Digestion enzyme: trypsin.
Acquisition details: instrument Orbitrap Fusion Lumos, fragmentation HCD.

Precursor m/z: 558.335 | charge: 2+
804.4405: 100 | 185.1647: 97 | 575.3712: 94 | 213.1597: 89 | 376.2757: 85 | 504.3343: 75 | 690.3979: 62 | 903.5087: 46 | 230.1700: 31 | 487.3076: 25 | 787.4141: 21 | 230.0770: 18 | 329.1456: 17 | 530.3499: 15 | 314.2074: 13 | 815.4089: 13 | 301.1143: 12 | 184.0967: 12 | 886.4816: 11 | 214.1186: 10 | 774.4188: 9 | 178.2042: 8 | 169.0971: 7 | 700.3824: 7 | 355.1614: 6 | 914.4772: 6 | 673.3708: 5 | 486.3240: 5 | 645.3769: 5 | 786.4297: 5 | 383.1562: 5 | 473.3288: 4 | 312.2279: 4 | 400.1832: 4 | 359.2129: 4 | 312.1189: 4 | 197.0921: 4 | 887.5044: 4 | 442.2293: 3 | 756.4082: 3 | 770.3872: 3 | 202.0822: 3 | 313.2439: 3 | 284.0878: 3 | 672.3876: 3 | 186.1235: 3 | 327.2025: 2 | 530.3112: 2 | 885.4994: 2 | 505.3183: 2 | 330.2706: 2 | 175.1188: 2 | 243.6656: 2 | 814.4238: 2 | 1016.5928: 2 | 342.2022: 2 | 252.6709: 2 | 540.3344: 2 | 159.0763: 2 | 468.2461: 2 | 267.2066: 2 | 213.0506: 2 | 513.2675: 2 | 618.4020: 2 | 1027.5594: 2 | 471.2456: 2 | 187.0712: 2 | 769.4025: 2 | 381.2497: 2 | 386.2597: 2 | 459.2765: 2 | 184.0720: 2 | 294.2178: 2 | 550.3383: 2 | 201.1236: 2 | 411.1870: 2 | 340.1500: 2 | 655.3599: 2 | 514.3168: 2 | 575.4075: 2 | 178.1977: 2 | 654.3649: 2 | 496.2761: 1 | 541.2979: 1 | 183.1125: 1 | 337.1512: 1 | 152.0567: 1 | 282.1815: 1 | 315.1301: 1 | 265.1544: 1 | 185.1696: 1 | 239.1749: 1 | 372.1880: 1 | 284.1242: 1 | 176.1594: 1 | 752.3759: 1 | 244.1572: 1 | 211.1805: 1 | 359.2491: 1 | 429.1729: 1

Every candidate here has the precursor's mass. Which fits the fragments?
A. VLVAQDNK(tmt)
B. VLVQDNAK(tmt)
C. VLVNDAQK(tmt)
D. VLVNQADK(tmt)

It is C, VLVNDAQK(tmt). Matched b and y ions per candidate: 6 for A, 6 for B, 10 for C and 7 for D.

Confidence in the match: 99%
Identified fragments:
* 804.4405 = y5
* 185.1647 = a2
* 575.3712 = y3
* 213.1597 = b2
* 376.2757 = y1
* 504.3343 = y2
* 690.3979 = y4
* 903.5087 = y6
* 230.1700 = tag ion
* 487.3076 = y2-NH3
* 787.4141 = y5-NH3
* 230.0770 = int(ND)
* 329.1456 = int(VND)
* 301.1143 = int(NDA)
* 886.4816 = y6-NH3
* 214.1186 = int(VN)
* 673.3708 = y4-NH3
* 486.3240 = y2-H2O
* 786.4297 = y5-H2O
* 312.2279 = b3
* 400.1832 = int(VNDA)
* 442.2293 = int(LVND)
* 202.0822 = int(ND-CO)
* 672.3876 = y4-H2O
* 186.1235 = int(VN-CO)
* 327.2025 = int(LVN)
* 885.4994 = y6-H2O
* 1016.5928 = y7
* 159.0763 = int(DA-CO)
* 187.0712 = int(DA)
* 294.2178 = b3-H2O
* 541.2979 = b5
* 315.1301 = int(DAQ)
* 359.2491 = y1-NH3
* 429.1729 = int(NDAQ)